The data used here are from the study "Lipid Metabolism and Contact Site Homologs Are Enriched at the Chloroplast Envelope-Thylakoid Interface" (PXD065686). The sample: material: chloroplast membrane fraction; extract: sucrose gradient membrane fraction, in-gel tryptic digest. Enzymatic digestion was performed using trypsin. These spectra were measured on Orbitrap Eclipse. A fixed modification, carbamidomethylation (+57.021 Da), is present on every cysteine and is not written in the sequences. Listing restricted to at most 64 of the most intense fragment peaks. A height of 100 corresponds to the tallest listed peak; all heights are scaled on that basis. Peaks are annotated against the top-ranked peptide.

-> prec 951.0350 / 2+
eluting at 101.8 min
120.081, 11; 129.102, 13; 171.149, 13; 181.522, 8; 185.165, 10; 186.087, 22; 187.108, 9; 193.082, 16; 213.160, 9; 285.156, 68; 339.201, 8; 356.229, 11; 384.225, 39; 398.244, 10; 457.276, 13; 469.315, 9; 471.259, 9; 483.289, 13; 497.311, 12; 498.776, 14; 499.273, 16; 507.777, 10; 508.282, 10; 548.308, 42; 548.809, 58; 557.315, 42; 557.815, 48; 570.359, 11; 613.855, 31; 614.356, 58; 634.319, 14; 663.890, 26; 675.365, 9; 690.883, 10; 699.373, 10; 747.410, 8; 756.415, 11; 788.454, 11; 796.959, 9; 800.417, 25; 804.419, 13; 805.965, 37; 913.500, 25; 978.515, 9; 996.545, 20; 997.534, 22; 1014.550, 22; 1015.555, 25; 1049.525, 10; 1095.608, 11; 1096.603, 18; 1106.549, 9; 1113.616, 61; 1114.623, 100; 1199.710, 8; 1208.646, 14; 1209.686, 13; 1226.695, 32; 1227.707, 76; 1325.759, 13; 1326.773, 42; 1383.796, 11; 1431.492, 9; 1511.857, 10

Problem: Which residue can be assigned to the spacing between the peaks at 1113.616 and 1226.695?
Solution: With a residue mass of 113.084, leucine or isoleucine (L/I) matches the gap of 113.079.

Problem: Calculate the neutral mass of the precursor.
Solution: From (m/z − 1.00728) × 2 we get 1900.055 Da.

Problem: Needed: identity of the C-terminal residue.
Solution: Serine, written S.

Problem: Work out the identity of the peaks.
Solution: y2 +SS 193.082, y7 675.365, y8 +I 788.454, b5 457.276, b6 +L 570.359, b8 +DD 800.417, b9 +I 913.500, b10 +T 1014.550, b10++ 507.777, b11 +V 1113.616, b11++ 557.315, b12 +I 1226.695, b12++ 613.855, b13 +V 1325.759, b10-H2O 996.545, b10-NH3 997.534, b10-H2O++ 498.776, b10-NH3++ 499.273, b11-H2O 1095.608, b11-NH3 1096.603, b11-H2O++ 548.308, b12-NH3 1209.686, b15-NH3++ 747.410, b16-NH3++ 796.959, int. VGQ 285.156, int. GGKL 356.229, int. VGQV 384.225, b10++ isotope 508.282, b11-H2O++ isotope 548.809, b11++ isotope 557.815, b10 isotope 1015.555

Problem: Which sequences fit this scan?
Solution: LTGGKLDDITVIVGQVVSS
Estimated confidence: high, 99%

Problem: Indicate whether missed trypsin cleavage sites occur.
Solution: Missed after K5; count 1.